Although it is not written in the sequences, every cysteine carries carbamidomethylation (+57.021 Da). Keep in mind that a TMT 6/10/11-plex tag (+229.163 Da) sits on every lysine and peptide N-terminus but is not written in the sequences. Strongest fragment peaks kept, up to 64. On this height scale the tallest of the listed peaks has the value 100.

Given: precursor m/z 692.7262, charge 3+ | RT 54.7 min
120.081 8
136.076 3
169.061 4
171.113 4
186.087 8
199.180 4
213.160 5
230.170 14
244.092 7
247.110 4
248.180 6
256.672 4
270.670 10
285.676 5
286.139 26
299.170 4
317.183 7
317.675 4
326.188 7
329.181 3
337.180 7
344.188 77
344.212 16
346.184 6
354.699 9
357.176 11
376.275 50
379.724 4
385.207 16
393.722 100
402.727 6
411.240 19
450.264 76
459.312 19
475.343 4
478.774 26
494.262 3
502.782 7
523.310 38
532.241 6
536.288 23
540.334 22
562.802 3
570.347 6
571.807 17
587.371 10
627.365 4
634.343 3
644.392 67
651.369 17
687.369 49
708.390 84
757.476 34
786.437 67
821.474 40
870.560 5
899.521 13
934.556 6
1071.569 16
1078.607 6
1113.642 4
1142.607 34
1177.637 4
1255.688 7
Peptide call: NPVM[+15.9949]VLGDAILGQM[+15.9949]K (confident)
PTMs: oxidation on M4 and oxidation on M14; Formula: C85[13C]8H160N20[15N]2O26S2; Theoretical neutral mass: 2075.1525 Da; Bond coverage: 12 of 14; From protein: 3-methyl-2-oxobutanoate dehydrogenase subunit VorB (vorB, A0A6P1ZL90); Protein positions: 168-182; Species: Oceanidesulfovibrio marinus; Order not shown by the fragments: P2-V3, G7-D8
Peak assignments:
y1	376.275
y2	523.310
y3	651.369
y3 2+	326.188
y4	708.390
y4 2+	354.699
y5	821.474
y5 2+	411.240
y6	934.556
y9	1177.637
b1	344.212
b3	540.334
b4	687.369
b5	786.437
b6	899.521
b8	1071.569
b9	1142.607
b10	1255.688
y2-CH4SO	459.312
y3-CH4SO	587.371
y3-NH3	634.343
y3-NH3 2+	317.675
y4-CH4SO	644.392
y4-NH3 2+	346.184
y5-CH4SO	757.476
y5-NH3 2+	402.727
y6-CH4SO	870.560
y9-CH4SO	1113.642
b9-CH4SO	1078.607
internal LG	171.113
internal GQ	186.087
internal VL	213.160
internal GDA	244.092
internal VM[+15.9949]	247.110
internal LGD	286.139
internal LGQ	299.170
internal LGDA	357.176
internal VLGD	385.207
tag ion	230.170

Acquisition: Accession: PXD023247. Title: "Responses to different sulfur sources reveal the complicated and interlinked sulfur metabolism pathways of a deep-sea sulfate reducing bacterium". The sample comes from Oceanidesulfovibrio marinus. The sample: run type: fraction series; strain: CS1; material: cells. Peptides were produced with trypsin as the protease. Acquisition: HCD on Q Exactive Plus.